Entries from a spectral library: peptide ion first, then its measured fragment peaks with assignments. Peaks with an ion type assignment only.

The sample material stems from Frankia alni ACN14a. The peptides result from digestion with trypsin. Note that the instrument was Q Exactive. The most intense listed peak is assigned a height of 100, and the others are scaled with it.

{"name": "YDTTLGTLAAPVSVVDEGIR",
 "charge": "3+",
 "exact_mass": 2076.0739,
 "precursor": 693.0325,
 "peaks": [[157.134, 15, "internal LA-CO"], [159.113, 9, "internal VS-CO"], [169.098, 7, "internal AP"], [169.134, 41, "internal PV-CO"], [175.120, 18, "y1"], [185.129, 16, "internal LA"], [187.108, 6, "internal VS"], [197.129, 22, "internal PV"], [215.140, 5, "internal TL"], [251.103, 7, "a2"], [266.150, 18, "internal PVS-H2O"], [279.098, 14, "b2"], [284.162, 11, "internal PVS"], [300.156, 26, "internal EGI"], [314.171, 5, "internal VVD"], [343.199, 4, "internal GTLA"], [345.225, 19, "y3"], [362.137, 5, "b3-H2O"], [380.146, 5, "b3"], [385.246, 7, "internal LGTL"], [463.179, 5, "b4-H2O"], [474.268, 45, "y4"], [535.796, 14, "y10(2+)"], [576.265, 4, "b5-H2O"], [589.295, 39, "y5"], [688.364, 66, "y6"], [734.336, 15, "b7-H2O"], [752.347, 7, "b7"], [787.434, 25, "y7"], [847.424, 11, "b8-H2O"], [865.426, 6, "b8"], [874.464, 100, "y8"], [918.463, 10, "b9-H2O"], [936.464, 6, "b9"], [973.531, 32, "y9"], [989.496, 12, "b10-H2O"], [1007.506, 6, "b10"], [1070.586, 90, "y10"], [1141.625, 13, "y11"], [1212.663, 8, "y12"]]}
Estimated confidence: 0.99

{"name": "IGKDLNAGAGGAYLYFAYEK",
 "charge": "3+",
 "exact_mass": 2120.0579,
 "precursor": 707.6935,
 "peaks": [[147.113, 14, "y1"], [158.093, 6, "internal NA-CO"], [186.088, 17, "internal NA"], [186.124, 8, "internal GK"], [207.113, 10, "internal AY-CO"], [235.107, 11, "internal AY"], [243.109, 7, "internal NAG"], [249.159, 26, "internal YL-CO"], [258.144, 11, "y2-H2O"], [276.155, 19, "y2"], [277.154, 20, "internal YL"], [283.144, 10, "internal YF-CO"], [292.128, 7, "internal GAY"], [311.138, 11, "internal YF"], [314.145, 7, "internal NAGA"], [348.190, 6, "b7-NH3(2+)"], [382.175, 20, "internal YFA"], [385.218, 9, "b8(2+)"], [424.222, 8, "internal LYF"], [439.219, 34, "y3"], [495.260, 8, "internal LYFA"], [510.256, 39, "y4"], [639.311, 10, "y5-H2O"], [641.367, 7, "b6"], [657.322, 57, "y5"], [712.404, 10, "b7"], [769.424, 14, "b8"], [820.388, 100, "y6"], [840.457, 10, "b9"], [933.472, 59, "y7"], [954.505, 12, "b11"], [1008.510, 6, "b12-NH3"], [1025.537, 23, "b12"], [1096.537, 39, "y8"], [1167.577, 9, "y9"], [1188.618, 16, "b13"], [1224.600, 10, "y10"], [1281.620, 18, "y11"]]}
Estimated confidence: 0.99

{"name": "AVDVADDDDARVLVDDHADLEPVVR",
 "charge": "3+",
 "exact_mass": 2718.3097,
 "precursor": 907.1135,
 "peaks": [[187.108, 22, "internal VD-CO"], [215.103, 11, "internal VD"], [253.093, 7, "internal DH"], [286.140, 100, "b3"], [385.209, 13, "b4"], [453.279, 3, "y4-NH3"], [470.309, 38, "y4"], [518.282, 17, "y9(2+)"], [575.800, 17, "y10(2+)"], [599.355, 11, "y5"], [712.435, 41, "y6"], [812.066, 15, "y22(3+)"], [827.465, 36, "y7"], [850.410, 18, "y23(3+)"], [883.431, 6, "y24(3+)"], [898.501, 45, "y8"], [901.108, 8, "parent-H2O(3+)"], [902.490, 33, "y16(2+)"], [911.410, 6, "b17(2+)"], [960.005, 14, "y17(2+)"], [1004.447, 11, "b19(2+)"], [1017.515, 15, "y18(2+)"], [1035.559, 33, "y9"], [1075.030, 18, "y19(2+)"], [1125.509, 8, "b21(2+)"], [1132.548, 38, "y20(2+)"], [1150.585, 18, "y10"], [1159.060, 7, "y21-H2O(2+)"], [1168.069, 73, "y21(2+)"], [1209.090, 4, "y22-NH3(2+)"], [1217.597, 16, "y22(2+)"], [1266.115, 6, "y23-H2O(2+)"], [1266.616, 13, "y23-H2O(2+) isotope"], [1275.111, 46, "y23(2+)"], [1364.694, 4, "y12"], [1569.739, 13, "b15"], [1684.770, 17, "b16"]]}
Estimated confidence: 0.99